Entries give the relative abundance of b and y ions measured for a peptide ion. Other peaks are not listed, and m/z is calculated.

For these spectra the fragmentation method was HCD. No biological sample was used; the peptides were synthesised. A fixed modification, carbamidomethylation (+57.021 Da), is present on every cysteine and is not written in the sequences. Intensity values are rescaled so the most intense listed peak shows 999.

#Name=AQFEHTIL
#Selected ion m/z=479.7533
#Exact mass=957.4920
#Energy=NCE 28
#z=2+
132.10; 529 y1 | 200.10; 999 b2 | 245.19; 90 y2 | 307.14; 20 b5^2+ | 346.23; 10 y3 | 347.17; 70 b3 | 357.66; 190 b6^2+ | 380.21; 10 y6^2+ |
444.23; 40 y7^2+ | 476.21; 10 b4 | 483.29; 240 y4 | 612.34; 110 y5 | 613.27; 100 b5 | 714.32; 519 b6 | 759.40; 839 y6 | 827.40; 240 b7 |
887.46; 30 y7
//

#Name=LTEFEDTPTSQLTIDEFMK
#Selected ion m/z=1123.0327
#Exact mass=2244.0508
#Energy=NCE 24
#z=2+
147.11; 70 y1 | 344.18; 90 b3 | 425.22; 170 y3 | 491.25; 70 b4 | 669.29; 270 y5 | 735.32; 150 b6 | 782.38; 70 y6 | 836.37; 230 b7 |
883.42; 290 y7 | 951.45; 110 y16^2+ | 996.51; 160 y8 | 1124.57; 80 y9 | 1211.60; 70 y10 | 1362.64; 90 b12 | 1409.70; 999 y12 | 1510.75; 250 y13 |
1625.77; 200 y14 | 1754.82; 100 y15
//

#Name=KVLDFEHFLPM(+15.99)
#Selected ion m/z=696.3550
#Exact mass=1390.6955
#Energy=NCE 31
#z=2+
166.05; 130 y1 | 228.17; 30 b2 | 263.11; 999 y2 | 341.25; 20 b3 | 376.19; 60 y3 | 435.23; 60 b7^2+ | 456.28; 20 b4 | 508.76; 60 b8^2+ |
565.31; 30 b9^2+ | 613.83; 10 b10^2+ | 660.32; 10 y5 | 732.39; 20 b6 | 789.36; 80 y6 | 869.45; 50 b7 | 936.43; 10 y7 | 1016.52; 100 b8 |
1051.46; 20 y8 | 1129.60; 340 b9 | 1164.54; 40 y9 | 1263.61; 10 y10
//

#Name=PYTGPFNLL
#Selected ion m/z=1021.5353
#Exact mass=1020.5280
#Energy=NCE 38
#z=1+
245.19; 100 y2 | 261.12; 999 b2 | 362.17; 539 b3 | 419.19; 559 b4 | 516.25; 110 b5 | 603.35; 90 y5 | 663.31; 490 b6 | 777.36; 150 b7
//

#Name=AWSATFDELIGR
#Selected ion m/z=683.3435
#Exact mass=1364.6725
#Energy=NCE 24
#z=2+
175.12; 30 y1 | 232.14; 160 y2 | 258.12; 539 b2 | 345.16; 120 b3 | 345.22; 80 y3 | 416.19; 40 b4 | 458.31; 50 y4 | 475.75; 10 y8^2+ |
517.24; 40 b5 | 554.79; 40 y10^2+ | 587.35; 70 y5 | 647.82; 60 y11^2+ | 664.31; 10 b6 | 702.38; 200 y6 | 849.45; 340 y7 | 950.49; 460 y8 |
1021.53; 260 y9 | 1108.56; 999 y10 | 1134.55; 20 b10
//